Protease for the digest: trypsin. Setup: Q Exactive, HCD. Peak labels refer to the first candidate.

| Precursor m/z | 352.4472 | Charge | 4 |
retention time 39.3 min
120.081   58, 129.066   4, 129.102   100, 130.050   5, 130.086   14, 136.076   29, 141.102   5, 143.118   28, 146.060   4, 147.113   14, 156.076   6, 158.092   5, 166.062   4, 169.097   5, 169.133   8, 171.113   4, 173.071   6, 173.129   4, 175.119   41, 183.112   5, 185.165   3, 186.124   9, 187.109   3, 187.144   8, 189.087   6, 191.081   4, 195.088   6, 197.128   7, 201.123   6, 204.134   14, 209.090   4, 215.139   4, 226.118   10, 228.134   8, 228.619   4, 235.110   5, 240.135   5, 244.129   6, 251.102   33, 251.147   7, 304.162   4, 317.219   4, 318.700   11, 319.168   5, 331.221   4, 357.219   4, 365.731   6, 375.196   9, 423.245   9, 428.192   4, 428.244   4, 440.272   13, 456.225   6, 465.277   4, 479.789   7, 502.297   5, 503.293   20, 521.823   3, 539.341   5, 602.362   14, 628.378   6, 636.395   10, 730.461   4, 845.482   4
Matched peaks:
175.119 y1+ +R
304.162 y2+ +E
375.196 y3+ +A
503.293 y4+ +K
602.362 y5+ +V
730.461 y6+ +K
365.731 y6++
845.482 y7+ +D
423.245 y7++
479.789 y8++ +I
171.113 b2+ +GL
158.092 y1-NH3+
357.219 y6-NH3++
143.118 a2+
136.076 immonium Y
ID: GLDYIDKVKAER (0.99)
Modified residues: none
Intensity explained: 28%
Order taken from the database: G1-L2, D3-Y4